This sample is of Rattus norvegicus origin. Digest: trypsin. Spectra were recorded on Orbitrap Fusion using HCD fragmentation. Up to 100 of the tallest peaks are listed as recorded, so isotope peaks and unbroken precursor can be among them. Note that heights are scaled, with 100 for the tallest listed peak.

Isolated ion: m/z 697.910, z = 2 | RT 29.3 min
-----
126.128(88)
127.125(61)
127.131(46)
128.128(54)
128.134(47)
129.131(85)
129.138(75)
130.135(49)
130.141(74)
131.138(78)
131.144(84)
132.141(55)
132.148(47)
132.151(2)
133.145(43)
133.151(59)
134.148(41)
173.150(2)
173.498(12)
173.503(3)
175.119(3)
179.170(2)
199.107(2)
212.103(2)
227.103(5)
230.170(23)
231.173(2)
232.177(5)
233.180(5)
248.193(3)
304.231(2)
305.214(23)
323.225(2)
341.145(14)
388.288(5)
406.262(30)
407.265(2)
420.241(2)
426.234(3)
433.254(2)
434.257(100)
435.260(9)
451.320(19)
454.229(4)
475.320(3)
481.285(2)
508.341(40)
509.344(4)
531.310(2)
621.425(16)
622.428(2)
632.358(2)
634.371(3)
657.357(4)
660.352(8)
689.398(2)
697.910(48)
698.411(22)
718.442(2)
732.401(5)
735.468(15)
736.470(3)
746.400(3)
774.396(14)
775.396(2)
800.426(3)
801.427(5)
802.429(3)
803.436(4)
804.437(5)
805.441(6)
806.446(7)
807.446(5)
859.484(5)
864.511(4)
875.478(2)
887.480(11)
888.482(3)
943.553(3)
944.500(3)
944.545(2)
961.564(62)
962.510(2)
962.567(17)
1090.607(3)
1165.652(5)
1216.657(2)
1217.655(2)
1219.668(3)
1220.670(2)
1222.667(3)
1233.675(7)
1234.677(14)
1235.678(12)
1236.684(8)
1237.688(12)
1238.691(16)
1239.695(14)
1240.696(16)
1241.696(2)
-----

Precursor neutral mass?
The m/z less the proton mass (1.00728), all multiplied by 2, is 1393.805 Da.

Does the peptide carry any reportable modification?
Yes; a TMTpro tag on the N-terminus and a TMTpro tag on K7.

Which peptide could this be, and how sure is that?
(tmtpro)-EPENLGK(tmtpro), almost certain

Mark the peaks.
126.128: reporter ion, 127.125: reporter ion, 127.131: reporter ion, 128.128: reporter ion, 128.134: reporter ion, 129.131: reporter ion, 129.138: reporter ion, 130.135: reporter ion, 130.141: reporter ion, 131.138: reporter ion, 131.144: reporter ion, 132.141: reporter ion, 132.148: reporter ion, 132.151: reporter ion, 133.145: reporter ion, 133.151: reporter ion, 134.148: reporter ion, 199.107: internal PE-28, 227.103: internal PE, 305.214: cleaved tag, 341.145: internal PEN, 406.262: a1, 407.265: a1+i, 434.257: b1, 435.260: b1+i, 451.320: y1, 454.229: internal PENL, 481.285: y6^2, 508.341: y2, 509.344: y2+i, 531.310: b2, 621.425: y3, 622.428: y3+i, 632.358: a3, 660.352: b3, 689.398: prec-17^2, 697.910: prec^2, 698.411: prec^2+i, 718.442: y4-17, 735.468: y4, 736.470: y4+i, 746.400: a4, 774.396: b4, 775.396: b4+i, 859.484: a5, 864.511: y5, 887.480: b5, 888.482: b5+i, 943.553: y6-18, 944.500: b6, 944.545: y6-17, 961.564: y6, 962.567: y6+i

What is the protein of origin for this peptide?
Synaptotagmin-2 (Syt2, P29101), residues 139 to 145.